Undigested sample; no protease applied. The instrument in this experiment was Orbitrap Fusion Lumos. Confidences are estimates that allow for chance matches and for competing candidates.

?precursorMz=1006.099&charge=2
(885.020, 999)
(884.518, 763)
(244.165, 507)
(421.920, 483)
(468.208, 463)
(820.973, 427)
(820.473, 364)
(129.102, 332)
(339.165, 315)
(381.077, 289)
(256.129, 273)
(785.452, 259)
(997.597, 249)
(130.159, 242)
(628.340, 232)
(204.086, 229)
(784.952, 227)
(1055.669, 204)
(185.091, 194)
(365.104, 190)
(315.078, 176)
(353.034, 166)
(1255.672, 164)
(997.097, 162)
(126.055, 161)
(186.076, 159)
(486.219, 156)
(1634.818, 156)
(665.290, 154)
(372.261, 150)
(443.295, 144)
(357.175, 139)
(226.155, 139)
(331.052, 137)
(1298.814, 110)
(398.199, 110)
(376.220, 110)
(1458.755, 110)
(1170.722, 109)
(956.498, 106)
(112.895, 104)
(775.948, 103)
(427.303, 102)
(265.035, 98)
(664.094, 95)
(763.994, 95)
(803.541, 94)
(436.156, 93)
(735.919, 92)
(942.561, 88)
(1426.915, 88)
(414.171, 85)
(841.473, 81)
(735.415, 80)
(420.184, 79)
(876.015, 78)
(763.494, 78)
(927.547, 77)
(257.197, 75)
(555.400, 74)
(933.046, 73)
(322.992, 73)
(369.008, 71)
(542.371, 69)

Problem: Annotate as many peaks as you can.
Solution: 244.165 y2, 372.261 y3, 443.295 y4, 542.371 y5, 1170.722 y10, 1298.814 y11, 1426.915 y12, 763.494 y13²⁺, 185.091 b2, 256.129 b3, 357.175 b4, 486.219 b5, 841.473 b8, 956.498 b9, 735.415 b13²⁺, 784.952 b14²⁺, 820.473 b15²⁺, 884.518 b16²⁺, 933.046 b17²⁺, 129.102 y1-H2O, 226.155 y2-H2O, 339.165 b4-H2O, 468.208 b5-H2O, 775.948 b14-H2O²⁺, 876.015 b16-NH3²⁺, 997.097 precursor-H2O²⁺, 997.597 precursor-NH3²⁺, 257.197 int KK, 427.303 int KKVA, 735.919 b13²⁺ M+1, 763.994 y13²⁺ M+1, 785.452 b14²⁺ M+1, 820.973 b15²⁺ M+1, 885.020 b16²⁺ M+1

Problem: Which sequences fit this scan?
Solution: (+42.01)-AAATEVKKDEKKKVAKPK
Probability correct: 99%

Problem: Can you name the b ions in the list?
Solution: b2, b3, b4, b5, b8, b9, b13, b14, b15, b16 and b17.